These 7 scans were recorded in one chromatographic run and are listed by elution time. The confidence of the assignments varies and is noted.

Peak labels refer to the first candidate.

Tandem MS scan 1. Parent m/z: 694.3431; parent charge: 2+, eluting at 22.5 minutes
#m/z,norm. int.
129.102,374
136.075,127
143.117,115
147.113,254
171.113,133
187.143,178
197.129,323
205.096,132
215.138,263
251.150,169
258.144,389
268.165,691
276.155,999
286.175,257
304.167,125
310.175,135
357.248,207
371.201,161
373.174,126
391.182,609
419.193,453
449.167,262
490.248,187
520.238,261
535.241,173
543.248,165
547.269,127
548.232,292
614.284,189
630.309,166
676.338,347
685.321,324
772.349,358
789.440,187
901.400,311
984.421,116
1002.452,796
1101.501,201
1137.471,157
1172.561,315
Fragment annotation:
y1-H2O: 129.102
internal AV-CO: 143.117
y1: 147.113
internal AV: 171.113
a2: 187.143
b2-H2O: 197.129
b2: 215.138
b3-H2O: 268.165
b3: 286.175
y3: 371.201
y5: 543.248
y6: 614.284
y7: 685.321
y8: 772.349
y9: 901.400
y10-H2O: 984.421
y10: 1002.452
y11: 1101.501
y12: 1172.561
Best candidate: ITAVTESAAGDSHK via the M+1 peak, 90%

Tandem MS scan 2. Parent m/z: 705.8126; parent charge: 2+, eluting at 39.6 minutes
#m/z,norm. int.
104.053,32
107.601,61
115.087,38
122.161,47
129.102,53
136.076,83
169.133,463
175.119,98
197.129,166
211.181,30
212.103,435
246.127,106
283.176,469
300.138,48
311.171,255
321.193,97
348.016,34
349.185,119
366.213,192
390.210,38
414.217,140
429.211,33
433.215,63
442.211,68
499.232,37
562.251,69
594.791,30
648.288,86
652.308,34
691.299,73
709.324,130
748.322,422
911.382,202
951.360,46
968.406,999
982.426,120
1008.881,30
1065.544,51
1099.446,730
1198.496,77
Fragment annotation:
imm(M): 104.053
imm(Y): 136.076
internal PV-CO: 169.133
y1: 175.119
internal PV: 197.129
b3: 212.103
a4: 283.176
b4: 311.171
a5: 414.217
y4: 433.215
b5: 442.211
b6: 499.232
y12++: 648.288
y6: 691.299
y7: 748.322
y8: 911.382
y9: 968.406
y10: 1099.446
Best candidate: GGPVMGYGEENGSR via the M+1 peak, 99%

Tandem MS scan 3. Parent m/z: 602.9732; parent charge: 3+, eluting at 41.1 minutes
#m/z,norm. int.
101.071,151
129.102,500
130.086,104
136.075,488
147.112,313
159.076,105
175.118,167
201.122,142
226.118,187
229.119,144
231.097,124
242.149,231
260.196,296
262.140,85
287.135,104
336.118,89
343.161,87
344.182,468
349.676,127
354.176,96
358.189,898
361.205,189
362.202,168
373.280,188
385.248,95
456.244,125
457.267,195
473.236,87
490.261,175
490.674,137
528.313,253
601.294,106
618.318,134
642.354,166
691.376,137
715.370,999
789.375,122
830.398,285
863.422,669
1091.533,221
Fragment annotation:
imm(Q): 101.071
y1-H2O: 129.102
y1-NH3: 130.086
imm(Y): 136.075
y1: 147.112
internal IS: 201.122
internal PQ: 226.118
internal DI: 229.119
internal SQA: 287.135
internal YGD: 336.118
y6-NH3++: 349.676
internal PQQ: 354.176
y6++: 358.189
y3: 362.202
y4-NH3: 473.236
y4: 490.261
b5: 528.313
y5-NH3: 601.294
y5: 618.318
b6: 691.376
y6: 715.370
y7: 830.398
b8: 863.422
b10: 1091.533
Best candidate: KISQAYGDIDPQQSQK via the M+1 peak, 99%

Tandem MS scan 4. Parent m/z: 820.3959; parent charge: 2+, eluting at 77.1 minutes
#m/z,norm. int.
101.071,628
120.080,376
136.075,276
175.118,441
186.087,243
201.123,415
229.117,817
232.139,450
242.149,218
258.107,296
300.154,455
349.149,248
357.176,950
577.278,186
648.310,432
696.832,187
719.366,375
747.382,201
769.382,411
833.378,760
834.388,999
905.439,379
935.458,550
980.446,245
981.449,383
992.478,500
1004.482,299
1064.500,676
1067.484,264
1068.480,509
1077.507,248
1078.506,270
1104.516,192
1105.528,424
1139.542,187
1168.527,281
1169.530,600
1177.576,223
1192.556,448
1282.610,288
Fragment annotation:
imm(Q): 101.071
imm(F): 120.080
y1: 175.118
a2: 201.123
b2: 229.117
b3: 300.154
y4: 577.278
y5: 648.310
y12-H2O++: 696.832
y6: 747.382
y8: 935.458
y9: 1064.500
y10: 1192.556
Best candidate: LDAFQETSVAC[Carbamidomethyl]LER via the M+1 peak, 99%

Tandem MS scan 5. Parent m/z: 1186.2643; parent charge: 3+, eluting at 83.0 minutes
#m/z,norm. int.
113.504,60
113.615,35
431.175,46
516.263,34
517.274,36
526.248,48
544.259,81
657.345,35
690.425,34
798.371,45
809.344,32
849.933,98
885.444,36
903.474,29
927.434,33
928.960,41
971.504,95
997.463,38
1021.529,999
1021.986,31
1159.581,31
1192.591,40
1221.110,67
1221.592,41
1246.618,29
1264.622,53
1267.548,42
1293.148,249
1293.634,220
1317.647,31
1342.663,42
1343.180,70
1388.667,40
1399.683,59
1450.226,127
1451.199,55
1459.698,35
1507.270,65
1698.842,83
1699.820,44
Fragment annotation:
b4: 431.175
y4-NH3: 516.263
b5-H2O: 526.248
b5: 544.259
b6: 657.345
y19++: 849.933
y20++: 885.444
y8: 903.474
y21++: 928.960
b9: 971.504
y12: 1159.581
y28++: 1192.591
y29++: 1221.110
y13: 1246.618
y30++: 1264.622
y31++: 1293.148
y14: 1317.647
y32++: 1342.663
y15: 1388.667
y33++: 1399.683
y34++: 1450.226
y19: 1698.842
b19: 1699.820
Best candidate: SVEDLITNVGSGGGGAVSVSAPAAAAASGGAAAAEVKEEK via the M+1 peak, 90%

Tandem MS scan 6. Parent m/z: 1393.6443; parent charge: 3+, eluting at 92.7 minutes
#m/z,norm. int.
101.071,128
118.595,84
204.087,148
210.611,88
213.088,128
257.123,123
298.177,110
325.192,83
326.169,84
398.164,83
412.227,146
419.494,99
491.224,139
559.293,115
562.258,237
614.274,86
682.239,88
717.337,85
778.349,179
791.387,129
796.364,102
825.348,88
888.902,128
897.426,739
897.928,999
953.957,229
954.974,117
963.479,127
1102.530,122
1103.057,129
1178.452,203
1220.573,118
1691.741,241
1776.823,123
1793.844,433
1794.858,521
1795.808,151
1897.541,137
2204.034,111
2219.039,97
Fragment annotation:
imm(Q): 101.071
internal PD: 213.088
internal QQ: 257.123
internal PTV: 298.177
internal IPD: 326.169
y3: 412.227
b4: 491.224
y4: 559.293
b5: 562.258
b7-H2O: 778.349
y12++: 791.387
b7: 796.364
y14-NH3++: 888.902
y14++: 897.426
y14++ M+1: 897.928
y15++: 953.957
y7: 963.479
y9: 1220.573
y14-NH3: 1776.823
y14: 1793.844
y14 M+1: 1794.858
Best candidate: FSQQASFPDNTYGVDSGGDPTVIPDLTFEQFQEFHQK via the M+2 peak, 75% or FSQQASFPDN[Deamidated]TYGVDSGGDPTVIPDLTFEQFQEFHQK via the M+1 peak, 10%
Deamidation and a 13C precursor both add about 1 Da.

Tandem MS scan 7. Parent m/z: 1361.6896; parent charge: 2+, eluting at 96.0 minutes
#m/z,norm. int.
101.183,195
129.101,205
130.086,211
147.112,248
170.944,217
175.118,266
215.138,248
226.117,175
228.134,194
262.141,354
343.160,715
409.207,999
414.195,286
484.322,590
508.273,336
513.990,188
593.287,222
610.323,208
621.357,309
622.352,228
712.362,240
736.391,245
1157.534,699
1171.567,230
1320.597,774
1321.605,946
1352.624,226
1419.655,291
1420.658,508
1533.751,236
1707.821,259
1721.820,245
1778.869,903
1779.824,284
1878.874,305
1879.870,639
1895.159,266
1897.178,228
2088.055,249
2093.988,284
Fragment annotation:
y1-H2O: 129.101
y1-NH3: 130.086
y1: 147.112
internal TL: 215.138
b2: 228.134
y2: 262.141
b3: 343.160
y3: 409.207
internal NDLA: 414.195
y4: 508.273
b6-H2O: 610.323
y5: 621.357
b7-NH3: 712.362
y6: 736.391
y10: 1157.534
b12-NH3: 1171.567
y11: 1320.597
y11 M+1: 1321.605
y12: 1419.655
y12 M+1: 1420.658
y17: 1878.874
y17 M+1: 1879.870
Best candidate: LNDLATTLTGSTLVYGNSYDLVFDK via the M+2 peak, 75% or LNDLATTLTGSTLVYGN[Deamidated]SYDLVFDK via the M+1 peak, 15%
Deamidation and a 13C precursor both add about 1 Da.

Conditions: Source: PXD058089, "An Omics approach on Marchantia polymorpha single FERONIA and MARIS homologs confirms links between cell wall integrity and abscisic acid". Sample source (organism): Marchantia polymorpha. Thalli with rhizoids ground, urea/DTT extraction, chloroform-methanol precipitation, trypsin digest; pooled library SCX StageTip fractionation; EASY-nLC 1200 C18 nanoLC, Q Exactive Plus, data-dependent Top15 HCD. Sample conditions: run type: fraction series; material: thallus with rhizoids; pooled conditions: Tak-1, Tak-2, Mpfer-1, Mpmri-1; extract: strong cation exchange fractionation; fraction: SCX fraction 6. Digestion: trypsin. The mass spectrometer used was Q Exactive Plus, with HCD as the fragmentation method.